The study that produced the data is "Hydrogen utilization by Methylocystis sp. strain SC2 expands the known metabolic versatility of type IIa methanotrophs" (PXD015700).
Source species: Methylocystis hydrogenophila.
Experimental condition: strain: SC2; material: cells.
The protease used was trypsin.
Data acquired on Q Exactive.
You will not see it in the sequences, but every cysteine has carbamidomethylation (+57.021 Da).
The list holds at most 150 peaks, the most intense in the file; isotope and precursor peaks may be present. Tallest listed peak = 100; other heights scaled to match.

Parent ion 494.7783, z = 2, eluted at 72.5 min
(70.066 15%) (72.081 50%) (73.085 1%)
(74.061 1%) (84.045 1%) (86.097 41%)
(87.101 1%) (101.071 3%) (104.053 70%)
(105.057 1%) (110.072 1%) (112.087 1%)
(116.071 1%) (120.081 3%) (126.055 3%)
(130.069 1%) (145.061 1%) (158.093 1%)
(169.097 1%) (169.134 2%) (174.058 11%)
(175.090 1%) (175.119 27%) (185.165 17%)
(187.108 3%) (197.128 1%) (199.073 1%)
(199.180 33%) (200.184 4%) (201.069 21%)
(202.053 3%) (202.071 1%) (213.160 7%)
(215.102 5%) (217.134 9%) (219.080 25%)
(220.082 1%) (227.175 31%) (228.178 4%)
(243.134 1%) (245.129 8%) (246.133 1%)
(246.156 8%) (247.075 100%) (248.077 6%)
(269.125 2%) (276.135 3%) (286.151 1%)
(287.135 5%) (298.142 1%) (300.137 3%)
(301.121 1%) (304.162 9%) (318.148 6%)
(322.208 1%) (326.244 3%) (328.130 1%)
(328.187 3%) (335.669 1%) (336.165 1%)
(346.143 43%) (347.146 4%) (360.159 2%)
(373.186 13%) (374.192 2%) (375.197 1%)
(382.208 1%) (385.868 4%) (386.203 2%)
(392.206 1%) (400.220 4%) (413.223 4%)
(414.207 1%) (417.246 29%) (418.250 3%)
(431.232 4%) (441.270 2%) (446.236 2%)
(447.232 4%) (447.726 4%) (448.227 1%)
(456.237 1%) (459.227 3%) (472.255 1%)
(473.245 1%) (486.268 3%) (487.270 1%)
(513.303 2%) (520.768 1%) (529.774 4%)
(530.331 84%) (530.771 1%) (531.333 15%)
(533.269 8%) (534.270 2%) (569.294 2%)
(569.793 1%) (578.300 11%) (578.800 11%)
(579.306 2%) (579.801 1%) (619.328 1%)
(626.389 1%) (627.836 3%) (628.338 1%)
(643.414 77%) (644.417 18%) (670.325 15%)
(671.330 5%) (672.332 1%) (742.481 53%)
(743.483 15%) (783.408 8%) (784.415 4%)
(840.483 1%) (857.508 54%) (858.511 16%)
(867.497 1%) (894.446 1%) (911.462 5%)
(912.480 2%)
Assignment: MDVILLER
P(correct): 99%
Next best: none close
Modified residues: none | Elemental formula: C43H77N11O13S | Precursor error: -0.3 ppm | Matched intensity: 79% | Cleavages seen: 7 of 7 | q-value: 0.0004 | Source protein: Large ribosomal subunit protein bL9 (rplI, A0ABX6EFB0) | Residues whose order the peaks leave open: none
Fragment assignments: y1 (175.12); y2 (304.16); y3 (417.25); y4 (530.33); y5 (643.41); y5++ (322.21); y6 (742.48); y7 (857.51); b2 (247.08); b3 (346.14); b4 (459.23); y1-NH3 (158.09); y2-H2O (286.15); y2-NH3 (287.14); y3-NH3 (400.22); y4-NH3 (513.30); y5-NH3 (626.39); y7-NH3 (840.48); b3-H2O (328.13); a2 (219.08); a3 (318.15); a4 (431.23); p-NH3++ (486.27); int(VI-CO) (185.17); int(DV-CO) (187.11); int(IL-CO) (199.18); int(VI) (213.16); int(DV) (215.10); int(IL) (227.18); int(LE) (243.13); int(VIL) (326.24); int(DVI) (328.19); int(DVIL) (441.27); imm V (72.08); imm E-H2O (84.05); imm L/I (86.10); imm M (104.05); imm R-NH3 (112.09); imm V isotope (73.09); imm L/I isotope (87.10); imm M isotope (105.06); int(IL-CO) isotope (200.18); a2 isotope (220.08); int(IL) isotope (228.18); b2 isotope (248.08); b3 isotope (347.15); y3 isotope (418.25); y4 isotope (531.33); y5 isotope (644.42); y6 isotope (743.48); y7 isotope (858.51)